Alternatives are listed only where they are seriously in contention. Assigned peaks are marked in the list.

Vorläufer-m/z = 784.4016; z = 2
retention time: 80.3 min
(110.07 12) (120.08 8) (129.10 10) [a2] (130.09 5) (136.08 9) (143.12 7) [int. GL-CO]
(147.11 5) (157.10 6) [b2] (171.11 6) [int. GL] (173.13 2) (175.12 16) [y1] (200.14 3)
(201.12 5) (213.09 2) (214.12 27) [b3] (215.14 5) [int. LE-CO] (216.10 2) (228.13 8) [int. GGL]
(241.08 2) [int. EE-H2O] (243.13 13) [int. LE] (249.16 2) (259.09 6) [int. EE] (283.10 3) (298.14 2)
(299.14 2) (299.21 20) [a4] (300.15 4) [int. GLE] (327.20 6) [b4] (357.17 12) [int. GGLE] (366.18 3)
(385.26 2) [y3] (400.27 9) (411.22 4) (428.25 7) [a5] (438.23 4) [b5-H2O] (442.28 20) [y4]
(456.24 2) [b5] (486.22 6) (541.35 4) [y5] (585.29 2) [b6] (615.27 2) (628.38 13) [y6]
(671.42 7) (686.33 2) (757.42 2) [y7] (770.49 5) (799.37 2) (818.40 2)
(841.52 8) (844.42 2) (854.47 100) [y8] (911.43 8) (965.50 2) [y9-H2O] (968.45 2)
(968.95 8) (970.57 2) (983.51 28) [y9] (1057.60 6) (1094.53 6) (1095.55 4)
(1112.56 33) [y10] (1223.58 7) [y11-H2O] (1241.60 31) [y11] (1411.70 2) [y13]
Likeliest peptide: VGGLEEEPESVGPLR (confidence 0.99)
Calculated mass: 1566.7890 Da
Precursor error: -0.2 ppm
Intensity explained: 73%

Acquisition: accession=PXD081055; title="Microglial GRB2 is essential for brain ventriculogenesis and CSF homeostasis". organism=Mus musculus. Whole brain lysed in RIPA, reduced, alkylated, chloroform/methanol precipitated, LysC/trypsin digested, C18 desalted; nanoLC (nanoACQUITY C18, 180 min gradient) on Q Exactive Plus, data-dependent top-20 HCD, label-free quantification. Sample details: material: whole brain; genotype: wild type (Grb2 fl/fl control). Proteolytic enzyme: trypsin. Acquisition: HCD on Q Exactive Plus.